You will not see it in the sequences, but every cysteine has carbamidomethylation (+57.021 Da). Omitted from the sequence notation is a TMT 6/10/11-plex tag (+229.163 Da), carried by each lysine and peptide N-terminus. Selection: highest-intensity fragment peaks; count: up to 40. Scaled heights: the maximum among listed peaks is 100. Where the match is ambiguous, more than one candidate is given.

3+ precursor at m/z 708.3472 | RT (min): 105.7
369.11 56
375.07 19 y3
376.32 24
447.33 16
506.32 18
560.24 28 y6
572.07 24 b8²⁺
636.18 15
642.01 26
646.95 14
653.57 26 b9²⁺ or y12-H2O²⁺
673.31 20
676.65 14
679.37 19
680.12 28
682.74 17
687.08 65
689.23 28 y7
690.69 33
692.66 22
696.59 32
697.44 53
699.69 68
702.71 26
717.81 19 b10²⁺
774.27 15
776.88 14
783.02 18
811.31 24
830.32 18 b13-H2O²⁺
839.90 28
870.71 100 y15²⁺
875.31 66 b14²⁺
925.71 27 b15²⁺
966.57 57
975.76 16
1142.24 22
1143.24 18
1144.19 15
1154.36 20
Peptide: GPDWNTELYEEGGATVR
Probability correct: 90%
Modified residues: only the fixed ones
Calculated monoisotopic mass: 2122.0170 Da
Precursor mass error: +1.3 ppm
Explained intensity: 30%
Bonds covered: 6 of 16
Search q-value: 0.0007
Protein: Phosphorylase b kinase regulatory subunit alpha, skeletal muscle isoform (Phka1, P18826)
Taxon: Mus musculus
Observed mass: 2122.020 Da
Residues the ladder does not order: G1-P2, D3-L8, Y9-E10, G12-A14, V16-R17

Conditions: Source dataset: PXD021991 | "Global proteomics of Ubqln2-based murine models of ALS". Organisms in this study: Homo sapiens and Mus musculus. The protease used was trypsin. Note that fragmentation was by CID. Fragments were measured at unit resolution, so match them within 0.5 m/z.